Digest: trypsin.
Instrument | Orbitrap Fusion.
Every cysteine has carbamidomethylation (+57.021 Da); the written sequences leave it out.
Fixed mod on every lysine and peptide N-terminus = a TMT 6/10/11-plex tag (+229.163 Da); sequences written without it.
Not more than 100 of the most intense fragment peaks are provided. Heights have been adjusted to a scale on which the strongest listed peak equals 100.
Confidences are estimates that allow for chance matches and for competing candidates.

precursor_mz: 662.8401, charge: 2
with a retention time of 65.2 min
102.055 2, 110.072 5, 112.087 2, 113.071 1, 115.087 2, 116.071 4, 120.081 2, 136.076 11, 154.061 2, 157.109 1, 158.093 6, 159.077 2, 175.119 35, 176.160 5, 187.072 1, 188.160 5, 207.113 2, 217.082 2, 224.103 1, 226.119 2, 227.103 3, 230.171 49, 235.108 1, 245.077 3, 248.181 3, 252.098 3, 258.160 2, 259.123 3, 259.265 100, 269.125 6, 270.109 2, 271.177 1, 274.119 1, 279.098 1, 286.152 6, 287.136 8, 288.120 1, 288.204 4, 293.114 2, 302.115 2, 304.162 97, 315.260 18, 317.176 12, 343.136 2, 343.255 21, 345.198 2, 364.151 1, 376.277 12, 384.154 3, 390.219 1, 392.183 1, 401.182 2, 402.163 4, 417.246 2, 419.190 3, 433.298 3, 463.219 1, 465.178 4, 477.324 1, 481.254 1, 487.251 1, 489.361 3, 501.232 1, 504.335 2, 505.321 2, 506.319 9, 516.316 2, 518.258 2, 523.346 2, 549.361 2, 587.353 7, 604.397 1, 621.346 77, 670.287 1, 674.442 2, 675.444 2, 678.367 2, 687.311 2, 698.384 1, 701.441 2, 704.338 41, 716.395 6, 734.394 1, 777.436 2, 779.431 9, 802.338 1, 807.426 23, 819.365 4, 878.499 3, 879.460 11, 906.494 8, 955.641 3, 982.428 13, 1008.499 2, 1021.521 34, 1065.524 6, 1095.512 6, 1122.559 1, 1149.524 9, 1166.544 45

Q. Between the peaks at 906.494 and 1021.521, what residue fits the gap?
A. The residue matching the gap of 115.027 is aspartate (D), residue mass 115.027.

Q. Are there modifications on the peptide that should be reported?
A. The answer is no.

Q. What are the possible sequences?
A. IYDWVDER [secure]

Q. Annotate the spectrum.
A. 102.055 [imm E], 112.087 [imm R-NH3], 136.076 [imm Y], 157.109 [y1-H2O], 158.093 [y1-NH3], 175.119 [y1], 217.082 [internal DE-CO], 230.171 [intact tag], 245.077 [internal DE], 274.119 [internal DW-CO], 279.098 [internal YD], 286.152 [y2-H2O], 287.136 [y2-NH3], 302.115 [internal DW], 304.162 [y2], 315.260 [a1], 343.255 [b1], 401.182 [y3-H2O], 402.163 [y3-NH3], 419.190 [y3], 465.178 [internal YDW], 501.232 [y4-NH3], 506.319 [b2], 518.258 [y4], 621.346 [b3], 687.311 [y5-NH3], 704.338 [y5], 779.431 [a4], 802.338 [y6-NH3], 807.426 [b4], 819.365 [y6], 878.499 [a5], 906.494 [b5], 982.428 [y7], 1021.521 [b6]